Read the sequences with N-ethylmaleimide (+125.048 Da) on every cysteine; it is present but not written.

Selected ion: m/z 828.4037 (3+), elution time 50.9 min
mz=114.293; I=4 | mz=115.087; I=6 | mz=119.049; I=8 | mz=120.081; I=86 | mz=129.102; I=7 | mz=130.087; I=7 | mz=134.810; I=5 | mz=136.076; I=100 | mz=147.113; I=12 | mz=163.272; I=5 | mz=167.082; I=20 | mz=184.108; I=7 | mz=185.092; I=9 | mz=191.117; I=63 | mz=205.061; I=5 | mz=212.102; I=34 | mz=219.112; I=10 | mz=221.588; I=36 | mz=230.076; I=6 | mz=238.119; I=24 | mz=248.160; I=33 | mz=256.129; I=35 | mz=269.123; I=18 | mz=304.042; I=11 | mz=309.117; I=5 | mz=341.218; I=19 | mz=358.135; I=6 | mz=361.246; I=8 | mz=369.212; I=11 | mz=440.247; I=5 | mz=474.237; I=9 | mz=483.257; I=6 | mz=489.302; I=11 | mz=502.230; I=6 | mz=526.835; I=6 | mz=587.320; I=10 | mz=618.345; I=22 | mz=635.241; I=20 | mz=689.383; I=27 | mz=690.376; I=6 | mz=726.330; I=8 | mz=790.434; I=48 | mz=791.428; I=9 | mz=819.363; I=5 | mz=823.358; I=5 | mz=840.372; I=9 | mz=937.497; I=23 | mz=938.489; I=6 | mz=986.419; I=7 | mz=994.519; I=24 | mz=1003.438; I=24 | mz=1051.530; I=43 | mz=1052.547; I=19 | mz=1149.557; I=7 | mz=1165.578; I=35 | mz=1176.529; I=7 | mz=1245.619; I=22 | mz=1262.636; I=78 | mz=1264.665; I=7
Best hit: AFPSAINQDNYPNGGFTAEQITK
Assignment confidence: very strong, 99%
Close rivals: none
Elemental formula: C110H163N29O37; Theoretical neutral mass: 2482.1765 Da; Matched intensity: 76%; Bonds covered: 15 of 22; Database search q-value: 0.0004; Source protein: Glutamyl endopeptidase (sspA, P0C1U8); Protein positions: 133-155; Species: Staphylococcus aureus
Ions assigned:
| m/z | ion |
|---|---|
| 147.11 | y1 +K |
| 248.16 | y2 +T |
| 361.25 | y3 +I |
| 489.30 | y4 +Q |
| 618.35 | y5 +E |
| 689.38 | y6 +A |
| 790.43 | y7 +T |
| 937.50 | y8 +F |
| 994.52 | y9 +G |
| 1051.53 | y10 +G |
| 1165.58 | y11 +N |
| 1262.64 | y12 +P |
| 219.11 | b2 +AF |
| 474.24 | b5 +PSA |
| 587.32 | b6 +I |
| 129.10 | y1-18 |
| 130.09 | y1-17 |
| 1245.62 | y12-17 |
| 191.12 | a2 |
| 167.08 | PS-18 internal |
| 184.11 | PN-28 internal |
| 185.09 | PS internal |
| 212.10 | PN internal |
| 230.08 | DN internal |
| 238.12 | PSA-18 internal |
| 256.13 | PSA internal |
| 269.12 | PNG internal |
| 358.14 | NQD internal |
| 369.21 | PSAI internal |
| 483.26 | PSAIN internal |
| 120.08 | immonium F |
| 136.08 | immonium Y |

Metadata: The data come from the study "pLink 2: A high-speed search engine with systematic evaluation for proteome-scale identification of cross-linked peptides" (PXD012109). In terms of species, the sample is from Escherichia coli. Benchmarking study for the cross-linked peptide search engine pLink 2 using 15N metabolically labeled datasets. This run belongs to the E. coli disulfide (SS) dataset: periplasmic proteins from unlabeled and 15N-labeled E. coli cells mixed 1:1, used to evaluate identification precision of native disulfide cross-links. Sample conditions: material: periplasmic proteins; medium: M9 medium; mixed: unlabeled and 15N-labeled cells; fraction: 7. Digested with trypsin. Mass spectrometer Q Exactive, fragmentation HCD.